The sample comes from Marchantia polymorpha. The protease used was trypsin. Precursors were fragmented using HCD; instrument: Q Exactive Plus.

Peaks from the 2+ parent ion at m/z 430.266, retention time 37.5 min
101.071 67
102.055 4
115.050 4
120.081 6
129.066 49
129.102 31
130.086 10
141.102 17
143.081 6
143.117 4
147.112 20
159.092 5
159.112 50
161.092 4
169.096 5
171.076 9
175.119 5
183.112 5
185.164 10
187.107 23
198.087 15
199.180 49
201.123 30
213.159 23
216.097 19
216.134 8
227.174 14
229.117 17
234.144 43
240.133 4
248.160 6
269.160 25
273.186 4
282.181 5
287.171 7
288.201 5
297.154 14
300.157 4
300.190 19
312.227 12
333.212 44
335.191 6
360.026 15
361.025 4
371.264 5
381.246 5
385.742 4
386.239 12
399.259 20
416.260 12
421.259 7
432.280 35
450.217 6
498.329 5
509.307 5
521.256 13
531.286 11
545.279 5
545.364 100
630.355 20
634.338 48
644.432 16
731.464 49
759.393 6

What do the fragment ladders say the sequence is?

The neutral mass is 858.517 Da for the 2+ precursor at m/z 430.266.

y series from the C-terminal end, starting value H2O + H+ (19.018):
y1 147.112: +128.094 = K
y2 234.144: +87.032 = S
y3 333.212: +99.068 = V
y4 432.280: +99.068 = V
y5 545.364: +113.084 = L/I
y6 644.432: +99.068 = V
y7 731.464: +87.032 = S
From the last y ion up to MH+: 128.06 = a gap that may be Q, or A + G (this step gives no order)

b ions, from the N-terminus, starting at a proton (1.007):
b(n) 129.066: +128.059 = a gap that may be Q, or A + G (this step gives no order)
b(n) 216.097: +87.031 = S

Result: (128.059 Da)SVLVVSK, incomplete where a mass is shown. I and L are not distinguished.

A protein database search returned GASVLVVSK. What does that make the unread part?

128.059 Da is GA, whose residues add up to 128.059.
The peptide's calculated mass is 858.517 Da.

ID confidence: firm
Fragment assignments: a2 at 101.07 | b2 at 129.07 | y1-H2O at 129.10 | y1-NH3 at 130.09 | y1 at 147.11 | internal SV-CO at 159.11 | internal SV-H2O at 169.10 | internal VL-CO at 185.16 | internal SV at 187.11 | b3-H2O at 198.09 | internal VL at 213.16 | b3 at 216.10 | y2-H2O at 216.13 | y2 at 234.14 | y5++ at 273.19 | internal SVL-H2O at 282.18 | b4-H2O at 297.15 | internal SVL at 300.19 | internal VLV at 312.23 | y3 at 333.21 | internal SVLV at 399.26 | parent-H2O++ at 421.26 | y4 at 432.28 | b6-H2O at 509.31 | y5 at 545.36 | y6 at 644.43 | y7 at 731.46